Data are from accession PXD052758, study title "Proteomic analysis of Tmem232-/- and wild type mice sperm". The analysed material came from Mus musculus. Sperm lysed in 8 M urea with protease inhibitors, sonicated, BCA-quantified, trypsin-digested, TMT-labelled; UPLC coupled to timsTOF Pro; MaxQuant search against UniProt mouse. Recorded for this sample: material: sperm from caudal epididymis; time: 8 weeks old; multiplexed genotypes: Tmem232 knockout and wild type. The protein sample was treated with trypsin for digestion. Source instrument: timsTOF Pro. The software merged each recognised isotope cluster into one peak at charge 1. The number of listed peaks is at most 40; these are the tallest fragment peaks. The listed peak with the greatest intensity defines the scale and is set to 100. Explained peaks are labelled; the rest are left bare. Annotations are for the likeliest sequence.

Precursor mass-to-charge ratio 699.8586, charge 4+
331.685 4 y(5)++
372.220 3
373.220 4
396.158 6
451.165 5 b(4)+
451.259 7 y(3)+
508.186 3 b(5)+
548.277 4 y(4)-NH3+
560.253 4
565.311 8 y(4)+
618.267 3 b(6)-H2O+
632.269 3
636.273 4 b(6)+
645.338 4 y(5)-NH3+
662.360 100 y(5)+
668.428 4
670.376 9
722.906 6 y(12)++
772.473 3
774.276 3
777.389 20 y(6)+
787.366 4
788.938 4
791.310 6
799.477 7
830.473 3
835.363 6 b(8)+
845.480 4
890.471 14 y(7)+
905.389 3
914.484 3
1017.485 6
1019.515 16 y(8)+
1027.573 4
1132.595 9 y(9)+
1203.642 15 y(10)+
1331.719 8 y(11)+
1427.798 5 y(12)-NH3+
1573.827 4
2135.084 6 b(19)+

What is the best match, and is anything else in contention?
GFMDGKQAC(cam)ILMIKALELDPNLYR [99%]

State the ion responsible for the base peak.
m/z 662.360 is assigned as y(5)+, that is, the last 5 residues (PNLYR), charge 1+.

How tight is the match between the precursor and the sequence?
With a calculated m/z of 699.8616, the error comes to -4.3 ppm.